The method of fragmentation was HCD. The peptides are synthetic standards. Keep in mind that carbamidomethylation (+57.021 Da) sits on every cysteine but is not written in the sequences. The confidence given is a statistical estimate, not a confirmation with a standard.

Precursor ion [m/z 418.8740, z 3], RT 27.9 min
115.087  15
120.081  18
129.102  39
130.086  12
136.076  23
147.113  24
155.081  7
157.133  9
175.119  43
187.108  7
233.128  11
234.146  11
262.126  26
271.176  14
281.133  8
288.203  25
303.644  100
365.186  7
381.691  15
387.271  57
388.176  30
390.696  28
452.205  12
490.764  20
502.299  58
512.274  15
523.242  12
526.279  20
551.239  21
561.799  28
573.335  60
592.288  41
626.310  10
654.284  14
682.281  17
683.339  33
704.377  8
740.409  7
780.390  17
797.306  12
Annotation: 136.08: imm(Y) | 175.12: y1 | 271.18: y2-NH3 | 288.20: y2 | 387.27: y3 | 388.18: b3 | 502.30: y4 | 512.27: y8++ | 523.24: a4 | 551.24: b4 | 573.34: y5 | 592.29: y9++ | 654.28: a5 | 682.28: b5 | 704.38: y6
Peptide: ACRYMADVIR
Chance of being right: 0.99
Modified residues: only the fixed ones | Elemental formula: C52H87N17O15S2 | Error: -0.6 ppm | Explained intensity: 47% | Backbone bonds with an ion: 9 of 9 | Measured neutral mass: 1253.600 Da | Residues the ladder does not order: none